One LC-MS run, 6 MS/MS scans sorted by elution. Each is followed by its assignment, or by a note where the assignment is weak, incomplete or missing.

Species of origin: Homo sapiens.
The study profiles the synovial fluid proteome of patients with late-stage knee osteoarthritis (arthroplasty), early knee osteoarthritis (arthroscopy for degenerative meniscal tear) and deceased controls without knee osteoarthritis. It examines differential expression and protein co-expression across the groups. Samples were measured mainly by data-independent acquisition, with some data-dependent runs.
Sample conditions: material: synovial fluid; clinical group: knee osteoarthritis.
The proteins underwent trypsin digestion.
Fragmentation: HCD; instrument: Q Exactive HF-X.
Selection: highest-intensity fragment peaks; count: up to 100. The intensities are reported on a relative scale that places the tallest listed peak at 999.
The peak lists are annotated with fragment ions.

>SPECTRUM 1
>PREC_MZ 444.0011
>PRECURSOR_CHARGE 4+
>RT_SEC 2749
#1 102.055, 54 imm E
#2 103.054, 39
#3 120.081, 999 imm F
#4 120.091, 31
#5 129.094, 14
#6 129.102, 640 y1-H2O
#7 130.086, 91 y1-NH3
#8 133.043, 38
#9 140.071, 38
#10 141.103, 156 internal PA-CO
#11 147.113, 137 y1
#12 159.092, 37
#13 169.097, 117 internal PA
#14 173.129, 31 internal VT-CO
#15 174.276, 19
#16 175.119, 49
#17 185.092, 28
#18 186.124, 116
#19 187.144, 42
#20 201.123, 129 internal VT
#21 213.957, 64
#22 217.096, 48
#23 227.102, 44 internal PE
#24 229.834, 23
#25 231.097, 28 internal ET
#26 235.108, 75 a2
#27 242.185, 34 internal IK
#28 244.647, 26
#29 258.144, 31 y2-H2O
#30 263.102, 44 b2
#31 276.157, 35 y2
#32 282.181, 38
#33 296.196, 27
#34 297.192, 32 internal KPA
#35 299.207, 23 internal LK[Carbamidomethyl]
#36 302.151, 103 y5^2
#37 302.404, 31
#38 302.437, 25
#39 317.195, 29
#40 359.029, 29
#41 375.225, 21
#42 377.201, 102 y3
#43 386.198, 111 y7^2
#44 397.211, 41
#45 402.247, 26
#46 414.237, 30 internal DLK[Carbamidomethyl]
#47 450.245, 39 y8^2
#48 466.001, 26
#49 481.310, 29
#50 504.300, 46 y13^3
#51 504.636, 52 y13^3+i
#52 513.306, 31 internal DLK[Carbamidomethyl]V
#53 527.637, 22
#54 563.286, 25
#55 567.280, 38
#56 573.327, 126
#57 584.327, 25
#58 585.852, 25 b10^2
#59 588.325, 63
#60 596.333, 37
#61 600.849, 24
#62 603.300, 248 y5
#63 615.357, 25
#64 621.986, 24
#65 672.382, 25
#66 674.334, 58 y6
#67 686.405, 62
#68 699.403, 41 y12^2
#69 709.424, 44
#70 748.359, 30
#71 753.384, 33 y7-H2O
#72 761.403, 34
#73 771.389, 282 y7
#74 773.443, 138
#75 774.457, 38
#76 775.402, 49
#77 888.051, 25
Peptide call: FDLK[Carbamidomethyl]VTIKPAPETEK
Match confidence: possible
Other candidates: FDLKVTIK[Carbamidomethyl]PAPETEK (unlikely)
The peaks do not settle the modification site.
Observed mass: 1771.975 Da

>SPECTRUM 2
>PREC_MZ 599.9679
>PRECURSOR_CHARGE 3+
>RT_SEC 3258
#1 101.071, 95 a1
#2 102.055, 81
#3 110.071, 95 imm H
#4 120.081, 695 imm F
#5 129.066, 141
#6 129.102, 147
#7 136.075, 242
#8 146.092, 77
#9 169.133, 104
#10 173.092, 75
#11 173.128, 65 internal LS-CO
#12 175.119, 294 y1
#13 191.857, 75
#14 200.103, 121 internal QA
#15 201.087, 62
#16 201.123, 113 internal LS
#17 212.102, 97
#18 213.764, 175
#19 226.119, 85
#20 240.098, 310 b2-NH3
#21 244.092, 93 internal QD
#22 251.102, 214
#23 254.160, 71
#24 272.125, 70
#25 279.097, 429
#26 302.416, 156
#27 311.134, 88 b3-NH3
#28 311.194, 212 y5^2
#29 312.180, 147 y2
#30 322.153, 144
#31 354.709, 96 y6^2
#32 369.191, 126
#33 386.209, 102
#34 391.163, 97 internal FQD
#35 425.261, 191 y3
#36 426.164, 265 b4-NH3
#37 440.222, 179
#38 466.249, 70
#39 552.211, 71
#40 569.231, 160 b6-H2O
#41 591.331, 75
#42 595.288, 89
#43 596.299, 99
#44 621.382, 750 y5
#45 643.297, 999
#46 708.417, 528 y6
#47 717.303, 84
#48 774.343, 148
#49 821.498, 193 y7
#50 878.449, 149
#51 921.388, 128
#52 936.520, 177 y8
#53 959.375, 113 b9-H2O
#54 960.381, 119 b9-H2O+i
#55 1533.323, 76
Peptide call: QQADGSFQDLSPVIHR
Match confidence: probable
Precursor mass error: +0.7 ppm; Observed mass: 1796.882 Da; Order taken from the database: Q1-Q8, P12-V13

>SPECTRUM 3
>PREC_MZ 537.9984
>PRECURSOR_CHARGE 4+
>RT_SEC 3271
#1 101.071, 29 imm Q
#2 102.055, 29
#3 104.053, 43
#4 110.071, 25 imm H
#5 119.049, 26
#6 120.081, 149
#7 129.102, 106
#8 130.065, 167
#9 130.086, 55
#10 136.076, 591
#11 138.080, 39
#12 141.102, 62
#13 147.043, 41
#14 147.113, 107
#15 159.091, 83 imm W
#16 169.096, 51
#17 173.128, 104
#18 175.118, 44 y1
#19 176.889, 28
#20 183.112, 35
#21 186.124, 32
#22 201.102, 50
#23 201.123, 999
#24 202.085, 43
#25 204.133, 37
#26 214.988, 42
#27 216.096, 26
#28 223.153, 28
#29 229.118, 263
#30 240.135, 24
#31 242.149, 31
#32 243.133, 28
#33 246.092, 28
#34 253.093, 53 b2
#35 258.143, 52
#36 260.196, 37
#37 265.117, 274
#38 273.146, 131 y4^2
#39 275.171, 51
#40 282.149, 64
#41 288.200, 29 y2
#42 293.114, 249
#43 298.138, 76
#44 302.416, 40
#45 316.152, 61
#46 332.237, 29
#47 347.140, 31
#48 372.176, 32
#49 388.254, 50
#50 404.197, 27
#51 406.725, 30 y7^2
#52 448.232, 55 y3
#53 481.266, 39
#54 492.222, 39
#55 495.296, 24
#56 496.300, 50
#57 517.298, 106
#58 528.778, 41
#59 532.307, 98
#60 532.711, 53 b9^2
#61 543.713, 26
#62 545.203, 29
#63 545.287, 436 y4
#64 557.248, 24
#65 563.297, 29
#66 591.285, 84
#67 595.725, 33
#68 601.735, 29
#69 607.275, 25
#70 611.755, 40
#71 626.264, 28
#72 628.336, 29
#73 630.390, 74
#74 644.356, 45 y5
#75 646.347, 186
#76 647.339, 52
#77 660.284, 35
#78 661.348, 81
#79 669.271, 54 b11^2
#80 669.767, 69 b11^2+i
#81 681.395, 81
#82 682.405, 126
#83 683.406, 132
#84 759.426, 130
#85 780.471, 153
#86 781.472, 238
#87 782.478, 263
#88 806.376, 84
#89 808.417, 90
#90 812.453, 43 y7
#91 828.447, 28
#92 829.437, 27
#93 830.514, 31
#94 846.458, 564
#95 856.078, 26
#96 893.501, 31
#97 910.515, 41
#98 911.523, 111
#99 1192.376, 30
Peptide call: DHIHC[Carbamidomethyl]TQDGWSPAVPC[Carbamidomethyl]LR
Match confidence: probable
Precursor mass error: +0.7 ppm; Observed mass: 2147.964 Da; Order taken from the database: D1-H2, I3-G9, W10-S11, P12-A13

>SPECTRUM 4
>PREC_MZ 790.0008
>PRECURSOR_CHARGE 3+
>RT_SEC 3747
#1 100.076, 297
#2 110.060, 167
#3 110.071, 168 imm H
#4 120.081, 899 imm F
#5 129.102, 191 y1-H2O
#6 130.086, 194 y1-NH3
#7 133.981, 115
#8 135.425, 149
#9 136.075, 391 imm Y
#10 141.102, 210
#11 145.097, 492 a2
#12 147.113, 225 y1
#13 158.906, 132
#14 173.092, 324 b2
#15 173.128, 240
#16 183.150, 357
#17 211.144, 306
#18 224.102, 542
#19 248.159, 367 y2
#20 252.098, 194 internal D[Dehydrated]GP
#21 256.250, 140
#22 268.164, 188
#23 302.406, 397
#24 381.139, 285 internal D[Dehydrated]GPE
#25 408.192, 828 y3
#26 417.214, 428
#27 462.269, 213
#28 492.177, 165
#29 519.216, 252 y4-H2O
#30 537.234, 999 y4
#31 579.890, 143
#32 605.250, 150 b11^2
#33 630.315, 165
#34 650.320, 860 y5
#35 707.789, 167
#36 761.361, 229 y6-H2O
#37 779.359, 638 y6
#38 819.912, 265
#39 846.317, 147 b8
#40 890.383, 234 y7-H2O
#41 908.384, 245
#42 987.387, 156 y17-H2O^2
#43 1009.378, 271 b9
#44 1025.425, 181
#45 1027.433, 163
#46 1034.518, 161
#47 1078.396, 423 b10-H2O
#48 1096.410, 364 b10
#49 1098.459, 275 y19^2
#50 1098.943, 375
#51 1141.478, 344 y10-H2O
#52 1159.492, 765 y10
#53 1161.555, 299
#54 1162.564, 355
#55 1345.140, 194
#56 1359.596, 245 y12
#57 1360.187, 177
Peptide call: ATFGC[Carbamidomethyl]HDGYSLD[Dehydrated]GPEEIEC[Carbamidomethyl]TK
Match confidence: possible
Other candidates: ATFGC[Carbamidomethyl]HDGYSLDGPE[Dehydrated]EIEC[Carbamidomethyl]TK (unlikely); ATFGC[Carbamidomethyl]HDGYSLDGPEE[Dehydrated]IEC[Carbamidomethyl]TK (unlikely)
The peaks do not settle the modification site.
Observed mass: 2366.981 Da

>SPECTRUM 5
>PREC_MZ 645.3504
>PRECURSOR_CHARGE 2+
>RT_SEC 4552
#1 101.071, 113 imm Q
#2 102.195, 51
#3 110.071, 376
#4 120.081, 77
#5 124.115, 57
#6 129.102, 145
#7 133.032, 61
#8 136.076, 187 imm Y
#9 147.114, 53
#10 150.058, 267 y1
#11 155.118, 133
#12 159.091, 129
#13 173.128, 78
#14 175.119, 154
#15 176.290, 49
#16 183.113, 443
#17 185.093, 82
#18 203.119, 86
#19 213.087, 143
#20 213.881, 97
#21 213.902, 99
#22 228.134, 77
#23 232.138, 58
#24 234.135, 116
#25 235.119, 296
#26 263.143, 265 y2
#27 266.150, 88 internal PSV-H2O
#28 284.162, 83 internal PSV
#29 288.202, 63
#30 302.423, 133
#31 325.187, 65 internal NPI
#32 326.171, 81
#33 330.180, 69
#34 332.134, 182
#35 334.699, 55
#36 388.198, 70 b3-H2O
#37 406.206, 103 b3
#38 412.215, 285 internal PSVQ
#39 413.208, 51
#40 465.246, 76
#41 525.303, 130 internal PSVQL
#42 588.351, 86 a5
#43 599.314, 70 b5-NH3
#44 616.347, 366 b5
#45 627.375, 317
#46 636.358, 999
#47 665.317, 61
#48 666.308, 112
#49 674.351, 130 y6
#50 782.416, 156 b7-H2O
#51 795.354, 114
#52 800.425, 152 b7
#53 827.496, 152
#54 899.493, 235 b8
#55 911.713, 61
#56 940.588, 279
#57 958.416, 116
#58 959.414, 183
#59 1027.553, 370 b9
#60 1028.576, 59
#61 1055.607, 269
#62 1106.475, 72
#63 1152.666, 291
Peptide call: KYNPIPSVQLM
Match confidence: confident
Precursor mass error: +1.0 ppm; Observed mass: 1288.686 Da; Order taken from the database: K1-N3, P4-I5, P6-S7

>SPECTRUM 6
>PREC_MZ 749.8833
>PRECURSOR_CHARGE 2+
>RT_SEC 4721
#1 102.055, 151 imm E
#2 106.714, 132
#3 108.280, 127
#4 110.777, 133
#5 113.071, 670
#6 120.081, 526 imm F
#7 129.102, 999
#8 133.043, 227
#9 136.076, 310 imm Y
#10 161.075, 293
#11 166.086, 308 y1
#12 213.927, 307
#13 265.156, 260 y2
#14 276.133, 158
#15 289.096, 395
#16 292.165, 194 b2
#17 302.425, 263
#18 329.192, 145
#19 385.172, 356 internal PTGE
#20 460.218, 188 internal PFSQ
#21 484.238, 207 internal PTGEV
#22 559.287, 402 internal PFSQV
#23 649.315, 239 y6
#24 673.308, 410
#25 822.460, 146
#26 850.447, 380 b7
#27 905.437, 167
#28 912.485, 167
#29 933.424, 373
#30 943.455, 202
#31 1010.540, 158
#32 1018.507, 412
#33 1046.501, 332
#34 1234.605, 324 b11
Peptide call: YKPFSQVPTGEVF
Match confidence: likely
Observed mass: 1497.752 Da